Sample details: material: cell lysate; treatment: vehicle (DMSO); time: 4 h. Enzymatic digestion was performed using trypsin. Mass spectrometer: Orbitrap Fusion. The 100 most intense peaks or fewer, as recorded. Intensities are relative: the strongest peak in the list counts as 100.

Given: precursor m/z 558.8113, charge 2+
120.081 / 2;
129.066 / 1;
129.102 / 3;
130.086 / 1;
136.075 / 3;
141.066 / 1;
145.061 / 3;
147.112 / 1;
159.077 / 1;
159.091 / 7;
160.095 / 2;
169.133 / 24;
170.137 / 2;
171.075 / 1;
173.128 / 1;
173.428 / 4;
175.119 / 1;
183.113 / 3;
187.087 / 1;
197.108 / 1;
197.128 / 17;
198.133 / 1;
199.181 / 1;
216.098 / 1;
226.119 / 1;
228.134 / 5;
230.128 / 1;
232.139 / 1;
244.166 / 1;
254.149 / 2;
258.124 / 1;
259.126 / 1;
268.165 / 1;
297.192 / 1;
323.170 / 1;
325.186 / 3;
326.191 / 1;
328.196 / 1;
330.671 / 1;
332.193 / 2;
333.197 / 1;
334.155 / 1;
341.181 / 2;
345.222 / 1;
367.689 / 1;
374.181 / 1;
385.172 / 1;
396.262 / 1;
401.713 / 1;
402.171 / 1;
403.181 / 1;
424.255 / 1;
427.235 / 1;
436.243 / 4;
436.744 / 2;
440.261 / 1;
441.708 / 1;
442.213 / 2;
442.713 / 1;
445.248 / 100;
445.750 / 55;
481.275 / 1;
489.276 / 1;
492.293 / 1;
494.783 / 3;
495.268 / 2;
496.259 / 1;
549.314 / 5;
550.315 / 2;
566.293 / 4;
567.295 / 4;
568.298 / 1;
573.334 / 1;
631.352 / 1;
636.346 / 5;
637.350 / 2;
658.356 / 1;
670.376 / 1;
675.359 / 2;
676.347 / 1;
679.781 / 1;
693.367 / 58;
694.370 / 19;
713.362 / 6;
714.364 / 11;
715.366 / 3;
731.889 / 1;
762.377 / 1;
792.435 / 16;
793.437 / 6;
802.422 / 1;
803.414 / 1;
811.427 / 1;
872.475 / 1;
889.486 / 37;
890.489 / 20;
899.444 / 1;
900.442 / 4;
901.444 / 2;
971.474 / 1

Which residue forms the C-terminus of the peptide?
Arginine (R)

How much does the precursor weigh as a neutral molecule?
First m/z − 1.00728, then × 2: 1115.608 Da.

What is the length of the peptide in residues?
Residue count: 12.

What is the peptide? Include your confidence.
AGVPVGSGFLGR
Conf.: confident, 99%

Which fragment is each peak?
ion	m/z
F immonium	120.081
b2	129.066
int(VP-CO)	169.133
int(VP-CO) iso1	170.137
y1	175.119
int(VP)	197.128
int(VP) iso1	198.133
b3	228.134
y2	232.139
int(GVP)	254.149
a4	297.192
b4	325.186
b4 iso1	326.191
y3-NH3	328.196
int(PVGS)	341.181
y3	345.222
a5	396.262
b5	424.255
y9-H2O++	436.243
y9-H2O++ iso1	436.744
y9++	445.248
y9++ iso1	445.750
b6	481.275
y4	492.293
y10++	494.783
y5	549.314
y5 iso1	550.315
y6	636.346
y6 iso1	637.350
y7-H2O	675.359
y7-NH3	676.347
y7	693.367
y7 iso1	694.370
y8	792.435
y8 iso1	793.437
y9	889.486
y9 iso1	890.489
Likely co-fragmented peptide: SGAWFAYGGAK/2 at m/z 557.77, with b2 145.061, y1 147.112, b3 216.098, y4 332.193, y6 566.293, y7 713.362, y8 899.444